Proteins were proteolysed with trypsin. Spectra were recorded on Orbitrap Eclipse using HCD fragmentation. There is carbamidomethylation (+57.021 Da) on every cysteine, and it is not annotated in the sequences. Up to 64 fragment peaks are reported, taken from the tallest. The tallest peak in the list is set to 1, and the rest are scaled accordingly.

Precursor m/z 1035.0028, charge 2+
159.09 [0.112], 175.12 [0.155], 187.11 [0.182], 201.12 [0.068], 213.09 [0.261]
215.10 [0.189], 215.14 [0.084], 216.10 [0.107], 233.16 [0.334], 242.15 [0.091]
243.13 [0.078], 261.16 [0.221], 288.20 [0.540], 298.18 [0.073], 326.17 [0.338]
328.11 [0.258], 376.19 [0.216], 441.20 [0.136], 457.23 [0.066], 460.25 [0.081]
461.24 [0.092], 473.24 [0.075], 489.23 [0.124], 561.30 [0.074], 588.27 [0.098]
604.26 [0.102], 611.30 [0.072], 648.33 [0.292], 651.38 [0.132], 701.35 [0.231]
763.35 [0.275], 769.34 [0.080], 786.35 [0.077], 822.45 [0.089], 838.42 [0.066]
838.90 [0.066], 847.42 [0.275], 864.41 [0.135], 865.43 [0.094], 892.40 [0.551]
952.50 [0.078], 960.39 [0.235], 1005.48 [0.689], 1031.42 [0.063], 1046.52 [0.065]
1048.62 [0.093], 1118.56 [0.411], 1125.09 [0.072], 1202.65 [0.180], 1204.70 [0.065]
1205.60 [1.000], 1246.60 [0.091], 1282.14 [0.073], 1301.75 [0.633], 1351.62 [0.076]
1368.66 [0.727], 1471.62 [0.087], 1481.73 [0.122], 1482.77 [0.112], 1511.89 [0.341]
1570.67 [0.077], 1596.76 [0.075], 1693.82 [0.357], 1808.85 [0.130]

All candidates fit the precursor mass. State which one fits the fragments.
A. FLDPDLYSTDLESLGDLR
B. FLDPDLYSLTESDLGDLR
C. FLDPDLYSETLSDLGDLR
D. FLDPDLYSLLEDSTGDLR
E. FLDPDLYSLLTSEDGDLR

Select D (FLDPDLYSLLEDSTGDLR). Matched b and y ions: 17 for A, 18 for B, 17 for C, 22 for D and 19 for E.

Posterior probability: 0.99
Peak annotations:
m/z 175.12: y1
m/z 201.12: internal SL
m/z 213.09: internal DP
m/z 215.14: internal LE-CO
m/z 233.16: a2
m/z 243.13: internal LE
m/z 261.16: b2
m/z 288.20: y2
m/z 326.17: internal LDP
m/z 328.11: internal DPD
m/z 376.19: b3
m/z 441.20: internal LDPD
m/z 460.25: y4
m/z 473.24: b4
m/z 489.23: internal PDLY
m/z 561.30: y5
m/z 588.27: b5
m/z 648.33: y6
m/z 701.35: b6
m/z 763.35: y7
m/z 838.42: y15-H2O^2
m/z 838.90: y15-NH3^2
m/z 847.42: y15^2
m/z 864.41: b7
m/z 892.40: y8
m/z 1005.48: y9
m/z 1046.52: b9-H2O
m/z 1118.56: y10
m/z 1205.60: y11
m/z 1351.62: y12-NH3
m/z 1368.66: y12
m/z 1481.73: y13
m/z 1596.76: y14
m/z 1693.82: y15
m/z 1808.85: y16